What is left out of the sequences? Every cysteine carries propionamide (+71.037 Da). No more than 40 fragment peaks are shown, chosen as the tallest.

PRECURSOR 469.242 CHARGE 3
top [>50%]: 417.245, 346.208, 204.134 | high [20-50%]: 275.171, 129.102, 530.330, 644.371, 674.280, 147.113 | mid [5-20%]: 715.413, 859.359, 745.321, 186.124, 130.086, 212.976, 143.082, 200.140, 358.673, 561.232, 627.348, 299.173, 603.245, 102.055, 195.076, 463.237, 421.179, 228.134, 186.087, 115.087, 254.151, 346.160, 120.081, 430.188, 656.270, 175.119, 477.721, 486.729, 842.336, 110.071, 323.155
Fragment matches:
y5 417.245
y4 346.208
y2 204.134
y3 275.171
y1-18 129.102
y6 530.330
y7 644.371
b6-17 674.280
y1 147.113
y8 715.413
b8-17 859.359
b7-17 745.321
y2-18 186.124
y1-17 130.086
internal AA 143.082
internal NL-28 200.140
y7-17 627.348
internal ANL 299.173
b5-17 603.245
immonium E 102.055
parent-18^3 463.237
internal NL 228.134
internal AN 186.087
internal AA-28 115.087
b6^2 346.160
b8-17^2 430.188
b9-17^2 486.729
Best candidate: QM[+15.9949]KSEAANLAAAGK
P(correct): 99%
Modifications: oxidation on M2; Monoisotopic mass: 1404.7031 Da; Share of listed intensity explained: 85%; Bond coverage: 8 of 13; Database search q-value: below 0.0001; Precursor neutral mass: 1404.704 Da

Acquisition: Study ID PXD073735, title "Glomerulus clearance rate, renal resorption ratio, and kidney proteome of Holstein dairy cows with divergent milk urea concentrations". Source organism: Bos taurus. Conditions of this sample: strain: German Holstein; material: kidney cortex and medulla; medium: total mixed ration, 15% crude protein. Digest: trypsin. Mass spectrometer used: Q Exactive HF.